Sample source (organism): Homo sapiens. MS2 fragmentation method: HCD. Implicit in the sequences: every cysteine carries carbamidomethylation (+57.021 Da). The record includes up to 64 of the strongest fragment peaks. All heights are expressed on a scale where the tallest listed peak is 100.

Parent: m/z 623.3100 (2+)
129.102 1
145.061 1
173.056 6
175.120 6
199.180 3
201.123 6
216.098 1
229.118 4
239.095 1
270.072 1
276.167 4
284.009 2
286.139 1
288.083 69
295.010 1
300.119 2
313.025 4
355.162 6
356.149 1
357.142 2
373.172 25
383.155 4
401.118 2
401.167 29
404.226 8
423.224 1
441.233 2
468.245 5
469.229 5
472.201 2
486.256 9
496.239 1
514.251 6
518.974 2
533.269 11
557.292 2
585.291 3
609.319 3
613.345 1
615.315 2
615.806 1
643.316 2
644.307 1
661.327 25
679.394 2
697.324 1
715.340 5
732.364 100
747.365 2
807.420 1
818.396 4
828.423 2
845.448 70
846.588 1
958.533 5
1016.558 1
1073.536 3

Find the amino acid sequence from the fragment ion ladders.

Precursor m/z = 623.3100, charge = 2+, neutral mass = 1244.605 Da.

Start at 19.018 (water plus a proton) and follow the y series from the C-terminus:
y1 175.120: +156.102 = R
y2 276.167: +101.047 = T
y3 404.226: +128.059 = Q
y4 533.269: +129.043 = E
y5 661.327: +128.058 = Q
y6 732.364: +71.037 = A
y7 845.448: +113.084 = L/I
y8 958.533: +113.085 = L/I
Difference between MH+ and the last y ion: 287.08 = an unread stretch

b series, reading in from the N-terminus, initial value a proton (1.007):
b2 173.056: +172.049 = perhaps D + G (order unknown)
b3 288.083: +115.027 = D
b4 401.167: +113.084 = L/I
b5 514.251: +113.084 = L/I
b6 585.291: +71.040 = A

The steps fix [172.049]DLLAQEQTR, where a mass stands for residues that they leave open. L is written for L/I.

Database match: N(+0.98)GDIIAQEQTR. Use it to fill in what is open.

172.049: N(+0.98)G, 172.048 by calculation
The whole peptide comes to 1244.600 Da, against 1244.605 measured.

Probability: 99%
Fragment matches:
ion	m/z
y1	175.120
y2	276.167
y3	404.226
y4	533.269
y5	661.327
y6	732.364
y7	845.448
y7^2+	423.224
y8	958.533
b2	173.056
b3	288.083
b4	401.167
b5	514.251
b6	585.291
y5-H2O	643.316
y6-NH3	715.340
y7-NH3	828.423
b3-H2O	270.072
b4-H2O	383.155
b5-H2O	496.239
a2	145.061
a4	373.172
a5	486.256
a6	557.292
internal DI-CO	201.123
internal DI	229.118
internal GDI	286.139